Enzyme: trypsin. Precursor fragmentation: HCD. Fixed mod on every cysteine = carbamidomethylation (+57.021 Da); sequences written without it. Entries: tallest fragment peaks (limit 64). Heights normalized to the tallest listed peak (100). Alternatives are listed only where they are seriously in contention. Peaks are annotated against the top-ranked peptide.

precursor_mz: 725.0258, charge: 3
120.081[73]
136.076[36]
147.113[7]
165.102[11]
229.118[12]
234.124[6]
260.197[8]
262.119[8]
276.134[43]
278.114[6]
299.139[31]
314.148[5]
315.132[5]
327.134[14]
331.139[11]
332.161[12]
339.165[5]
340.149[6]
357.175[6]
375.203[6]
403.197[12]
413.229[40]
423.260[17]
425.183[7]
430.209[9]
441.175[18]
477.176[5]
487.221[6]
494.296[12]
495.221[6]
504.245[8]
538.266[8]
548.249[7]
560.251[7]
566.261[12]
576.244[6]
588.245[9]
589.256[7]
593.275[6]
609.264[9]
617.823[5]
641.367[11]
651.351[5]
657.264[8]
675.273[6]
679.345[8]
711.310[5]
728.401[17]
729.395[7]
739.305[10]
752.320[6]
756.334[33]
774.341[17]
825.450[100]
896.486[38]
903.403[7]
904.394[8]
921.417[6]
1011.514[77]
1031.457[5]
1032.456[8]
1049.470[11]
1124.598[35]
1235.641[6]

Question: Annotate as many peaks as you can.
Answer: 147.11 = y1+, 260.20 = y2+, 423.26 = y3+, 494.30 = y4+, 641.37 = y5+, 728.40 = y6+, 825.45 = y7+, 413.23 = y7++, 896.49 = y8+, 1011.51 = y9+, 1124.60 = y10+, 327.13 = b2+, 441.18 = b3+, 588.25 = b4+, 675.27 = b5+, 774.34 = b6+, 921.42 = b7+, 1049.47 = b8+, 617.82 = y11-H2O++, 657.26 = b5-H2O+, 756.33 = b6-H2O+, 903.40 = b7-H2O+, 904.39 = b7-NH3+, 1031.46 = b8-H2O+, 299.14 = a2+, 560.25 = a4+, 229.12 = int. ID, 234.12 = int. NF-CO, 262.12 = int. NF, 276.13 = int. FQ, 278.11 = int. YN, 314.15 = int. PSF-H2O, 332.16 = int. PSF, 357.18 = int. QID, 375.20 = int. VFQ, 403.20 = int. APSF, 425.18 = int. YNF, 504.25 = int. FQID, 566.26 = int. PSFAY, 679.35 = int. PSFAYL, 120.08 = immonium F, 136.08 = immonium Y

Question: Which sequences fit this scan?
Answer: YYNFSVFQIDAPSFAYLK [0.99]

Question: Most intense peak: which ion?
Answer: The signal at m/z 825.450 is annotated y7+: the last 7 residues (PSFAYLK), charge 1+.

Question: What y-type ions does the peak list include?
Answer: y1, y2, y3, y4, y5, y6, y7, y8, y9 and y10.

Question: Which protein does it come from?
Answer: Protein sel-1 homolog 3 (SEL1L3, Q68CR1), residues 935 to 952.